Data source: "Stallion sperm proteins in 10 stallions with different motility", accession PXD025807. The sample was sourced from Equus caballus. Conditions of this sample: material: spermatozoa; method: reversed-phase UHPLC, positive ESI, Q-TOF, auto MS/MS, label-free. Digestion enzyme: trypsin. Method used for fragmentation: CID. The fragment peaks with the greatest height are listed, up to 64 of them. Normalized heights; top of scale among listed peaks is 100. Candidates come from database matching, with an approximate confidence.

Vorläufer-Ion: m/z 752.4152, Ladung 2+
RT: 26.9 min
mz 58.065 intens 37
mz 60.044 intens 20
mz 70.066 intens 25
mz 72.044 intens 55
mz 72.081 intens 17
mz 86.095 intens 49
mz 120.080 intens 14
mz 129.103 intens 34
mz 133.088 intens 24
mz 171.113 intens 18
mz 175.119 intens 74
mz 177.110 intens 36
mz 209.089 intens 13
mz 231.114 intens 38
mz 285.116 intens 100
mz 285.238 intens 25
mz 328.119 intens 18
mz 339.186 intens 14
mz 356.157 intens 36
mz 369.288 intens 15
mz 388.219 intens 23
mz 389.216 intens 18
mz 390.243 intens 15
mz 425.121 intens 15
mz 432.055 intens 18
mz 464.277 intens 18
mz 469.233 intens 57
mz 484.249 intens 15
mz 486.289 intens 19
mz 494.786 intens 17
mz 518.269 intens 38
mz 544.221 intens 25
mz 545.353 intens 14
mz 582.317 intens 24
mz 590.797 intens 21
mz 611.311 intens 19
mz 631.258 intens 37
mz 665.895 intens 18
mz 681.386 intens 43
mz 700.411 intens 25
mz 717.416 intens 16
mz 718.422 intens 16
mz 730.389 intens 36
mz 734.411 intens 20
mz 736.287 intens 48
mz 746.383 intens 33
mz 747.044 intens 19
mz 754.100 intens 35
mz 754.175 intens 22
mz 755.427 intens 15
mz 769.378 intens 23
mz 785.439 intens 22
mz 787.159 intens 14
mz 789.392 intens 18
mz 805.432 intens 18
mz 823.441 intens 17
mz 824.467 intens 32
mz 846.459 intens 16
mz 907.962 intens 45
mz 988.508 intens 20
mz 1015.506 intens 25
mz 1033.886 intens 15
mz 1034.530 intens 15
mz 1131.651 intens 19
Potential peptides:
1. [Formyl]-GAAGALLVYDITRR, probability 0.90
Precursor error: -3.1 ppm | Intensity explained: 28% | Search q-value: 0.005 | Measured neutral mass: 1502.816 Da | Order taken from the database: G1-G4, Y9-D10, I11-R13
Explained peaks: {"y(1)": 175.119, "y(4)": 545.353, "y(6)": 823.441, "b(4)": 285.116, "b(5)": 356.157, "b(6)": 469.233, "b(7)": 582.317, "b(8)": 681.386, "y(6)-H2O": 805.432, "y(9)-NH3": 1131.651, "immonium V": 72.081, "immonium L/I": 86.095}